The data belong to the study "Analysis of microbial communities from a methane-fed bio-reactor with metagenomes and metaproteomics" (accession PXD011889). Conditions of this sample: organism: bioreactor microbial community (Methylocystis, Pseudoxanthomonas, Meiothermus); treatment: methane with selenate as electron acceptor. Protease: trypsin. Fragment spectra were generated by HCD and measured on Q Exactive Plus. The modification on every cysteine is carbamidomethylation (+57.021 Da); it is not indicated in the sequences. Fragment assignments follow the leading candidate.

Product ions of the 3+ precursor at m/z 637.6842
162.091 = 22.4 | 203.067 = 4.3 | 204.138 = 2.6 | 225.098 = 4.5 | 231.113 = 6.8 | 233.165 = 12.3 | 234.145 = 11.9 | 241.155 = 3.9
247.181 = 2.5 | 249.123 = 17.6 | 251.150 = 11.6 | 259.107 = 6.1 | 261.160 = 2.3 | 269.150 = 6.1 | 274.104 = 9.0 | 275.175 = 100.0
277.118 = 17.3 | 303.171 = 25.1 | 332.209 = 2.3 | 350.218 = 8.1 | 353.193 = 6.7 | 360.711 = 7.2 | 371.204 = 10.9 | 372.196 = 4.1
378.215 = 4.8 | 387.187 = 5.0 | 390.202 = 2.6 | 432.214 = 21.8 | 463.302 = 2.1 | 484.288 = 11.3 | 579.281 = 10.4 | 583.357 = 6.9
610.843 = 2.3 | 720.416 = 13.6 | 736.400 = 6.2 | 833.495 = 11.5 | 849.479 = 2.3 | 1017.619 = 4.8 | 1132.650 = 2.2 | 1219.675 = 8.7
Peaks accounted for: {"y2 +SK": 234.15, "y3 +H": 371.20, "y4 +L": 484.29, "y5 +V": 583.36, "y6 +H": 720.42, "y6 2+": 360.71, "y7 +I": 833.50, "y9 +AI": 1017.62, "y10 +D": 1132.65, "y11 +S": 1219.68, "b2 +(+26)-YL": 303.17, "b3 +E": 432.21, "b4 +F": 579.28, "y3-H2O": 353.19, "a1": 162.09, "a2": 275.18, "internal SD": 203.07, "internal HS": 225.10, "internal FI-CO": 233.17, "internal EF-CO": 249.12, "internal IH": 251.15, "internal EF-H2O": 259.11, "internal FI": 261.16, "internal SDA": 274.10, "internal EF": 277.12, "internal IHV": 350.22, "internal ISDA": 387.19, "internal LEF": 390.20, "internal IIHV": 463.30}
Top hit: (+26)-YLEFISDAIIHVLHSK (strong, 85%)
Mods: an acetaldehyde adduct on the N-terminus
Calculated mass: 1910.0302 Da
Source protein: Myoglobin (MB, P68082)
Residues: 104-119